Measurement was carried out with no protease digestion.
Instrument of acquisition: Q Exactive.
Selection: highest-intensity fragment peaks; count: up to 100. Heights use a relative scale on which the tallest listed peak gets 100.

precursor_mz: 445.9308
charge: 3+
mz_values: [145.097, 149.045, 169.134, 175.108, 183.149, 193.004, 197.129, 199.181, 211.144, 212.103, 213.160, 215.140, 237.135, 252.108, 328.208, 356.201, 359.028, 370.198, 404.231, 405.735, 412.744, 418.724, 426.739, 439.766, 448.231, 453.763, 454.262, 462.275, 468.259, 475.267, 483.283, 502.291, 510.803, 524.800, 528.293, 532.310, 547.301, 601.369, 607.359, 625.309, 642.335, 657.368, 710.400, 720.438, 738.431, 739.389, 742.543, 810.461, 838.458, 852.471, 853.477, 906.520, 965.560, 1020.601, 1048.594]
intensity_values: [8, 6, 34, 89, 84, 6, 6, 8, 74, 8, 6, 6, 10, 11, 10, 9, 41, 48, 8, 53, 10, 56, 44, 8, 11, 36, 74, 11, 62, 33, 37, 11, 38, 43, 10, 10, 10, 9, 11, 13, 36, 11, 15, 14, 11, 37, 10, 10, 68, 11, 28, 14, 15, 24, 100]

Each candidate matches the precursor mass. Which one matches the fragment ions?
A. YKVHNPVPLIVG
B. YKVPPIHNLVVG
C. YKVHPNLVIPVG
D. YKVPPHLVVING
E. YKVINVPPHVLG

A - YKVHNPVPLIVG.

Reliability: confident, 99%
Fragment annotation:
175.108: y2
370.198: b6++
448.231: int VHNP
468.259: b8++
524.800: b9++
528.293: b4
625.309: b5-NH3
642.335: b5
739.389: b6
810.461: a7
838.458: b7
1020.601: a9
1048.594: b9